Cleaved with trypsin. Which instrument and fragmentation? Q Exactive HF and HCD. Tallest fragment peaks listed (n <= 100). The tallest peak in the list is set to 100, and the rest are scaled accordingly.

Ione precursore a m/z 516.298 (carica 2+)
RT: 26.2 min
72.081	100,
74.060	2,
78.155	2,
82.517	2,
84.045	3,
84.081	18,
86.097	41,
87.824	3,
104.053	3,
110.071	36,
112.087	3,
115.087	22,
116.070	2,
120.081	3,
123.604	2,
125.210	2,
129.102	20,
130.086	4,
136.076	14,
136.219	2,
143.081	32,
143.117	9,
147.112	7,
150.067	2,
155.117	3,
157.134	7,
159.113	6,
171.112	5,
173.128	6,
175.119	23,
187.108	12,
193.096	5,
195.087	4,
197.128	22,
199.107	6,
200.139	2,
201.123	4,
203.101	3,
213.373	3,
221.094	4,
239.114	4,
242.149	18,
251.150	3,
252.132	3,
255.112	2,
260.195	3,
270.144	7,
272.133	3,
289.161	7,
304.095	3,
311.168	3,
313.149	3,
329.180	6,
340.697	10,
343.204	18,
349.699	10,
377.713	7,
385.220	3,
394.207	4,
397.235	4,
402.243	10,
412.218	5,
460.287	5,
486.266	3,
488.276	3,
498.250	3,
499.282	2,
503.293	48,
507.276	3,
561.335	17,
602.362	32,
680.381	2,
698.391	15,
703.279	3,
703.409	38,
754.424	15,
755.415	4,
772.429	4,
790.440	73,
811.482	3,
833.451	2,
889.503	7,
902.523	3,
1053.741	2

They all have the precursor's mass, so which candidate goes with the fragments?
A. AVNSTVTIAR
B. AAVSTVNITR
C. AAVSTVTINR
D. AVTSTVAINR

C fits best. The number of matched b and y ions is 3 for A, 9 for B, 11 for C and 4 for D.

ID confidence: 0.99
Fragment matches:
72.08: imm V
74.06: imm T
86.10: imm L/I
112.09: imm R-NH3
115.09: a(2)
143.08: b(2)
143.12: internal AV-CO
159.11: internal VS-CO
171.11: internal AV
173.13: internal TV-CO
175.12: y(1)
187.11: internal VS
201.12: internal TV
242.15: b(3)
272.13: y(2)-NH3
289.16: y(2)
311.17: b(4)-H2O
329.18: b(4)
343.20: y(6)-H2O^2+
385.22: y(3)-NH3
402.24: y(3)
412.22: b(5)-H2O
486.27: y(4)-NH3
503.29: y(4)
602.36: y(5)
703.41: y(6)
772.43: y(7)-H2O
790.44: y(7)
889.50: y(8)